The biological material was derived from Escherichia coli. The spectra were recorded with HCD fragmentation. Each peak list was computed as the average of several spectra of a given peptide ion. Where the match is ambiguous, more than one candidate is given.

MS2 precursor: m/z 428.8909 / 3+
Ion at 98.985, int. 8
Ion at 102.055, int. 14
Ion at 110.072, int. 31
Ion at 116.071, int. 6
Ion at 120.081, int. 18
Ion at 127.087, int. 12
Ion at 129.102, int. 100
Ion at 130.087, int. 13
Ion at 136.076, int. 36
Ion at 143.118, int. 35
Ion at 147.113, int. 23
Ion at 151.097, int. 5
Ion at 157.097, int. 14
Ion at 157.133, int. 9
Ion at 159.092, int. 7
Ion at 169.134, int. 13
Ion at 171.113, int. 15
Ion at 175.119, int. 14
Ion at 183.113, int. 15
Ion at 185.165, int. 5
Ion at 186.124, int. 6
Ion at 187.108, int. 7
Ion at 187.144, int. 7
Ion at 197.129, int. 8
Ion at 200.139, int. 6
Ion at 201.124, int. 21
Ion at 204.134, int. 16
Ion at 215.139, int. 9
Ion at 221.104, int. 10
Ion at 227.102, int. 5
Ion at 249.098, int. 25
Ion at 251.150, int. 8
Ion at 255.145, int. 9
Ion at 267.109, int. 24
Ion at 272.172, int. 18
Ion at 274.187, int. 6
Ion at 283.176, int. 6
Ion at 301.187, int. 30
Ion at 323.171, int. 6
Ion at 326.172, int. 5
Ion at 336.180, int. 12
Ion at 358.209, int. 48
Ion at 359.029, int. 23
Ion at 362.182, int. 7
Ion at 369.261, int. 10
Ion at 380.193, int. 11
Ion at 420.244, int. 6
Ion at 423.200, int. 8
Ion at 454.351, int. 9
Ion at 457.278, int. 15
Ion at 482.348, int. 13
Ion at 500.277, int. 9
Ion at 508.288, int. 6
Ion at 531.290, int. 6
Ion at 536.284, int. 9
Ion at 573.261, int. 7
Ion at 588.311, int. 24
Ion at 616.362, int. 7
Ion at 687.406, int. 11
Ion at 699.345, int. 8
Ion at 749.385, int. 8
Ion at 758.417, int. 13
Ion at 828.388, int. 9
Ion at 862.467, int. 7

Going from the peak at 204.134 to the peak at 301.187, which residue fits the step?
Subtraction gives 97.053, which matches the residue mass of proline (P) (97.053).

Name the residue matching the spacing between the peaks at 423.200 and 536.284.
The spacing of 113.084 matches leucine or isoleucine (L/I), whose residue mass is 113.084.

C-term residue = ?
Lysine [K].

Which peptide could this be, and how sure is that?
GVEHLYEVGPGK 99%

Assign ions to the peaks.
  102.055 Imm-E
  110.072 Imm-H
  129.102 a2
  130.087 y1-NH3
  136.076 Imm-Y
  147.113 y1
  151.097 y3²⁺
  157.097 b2
  186.124 y2-H2O
  187.108 y2-NH3
  204.134 y2
  249.098 internal EH-H2O
  251.150 internal HL
  267.109 internal EH
  283.176 y3-H2O
  301.187 y3
  358.209 y4
  362.182 internal EHL-H2O
  380.193 internal EHL
  423.200 b4
  457.278 y5
  508.288 a5
  536.284 b5
  699.345 b6
  749.385 y7
  828.388 b7
  862.467 y8

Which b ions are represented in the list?
b2, b4, b5, b6 and b7.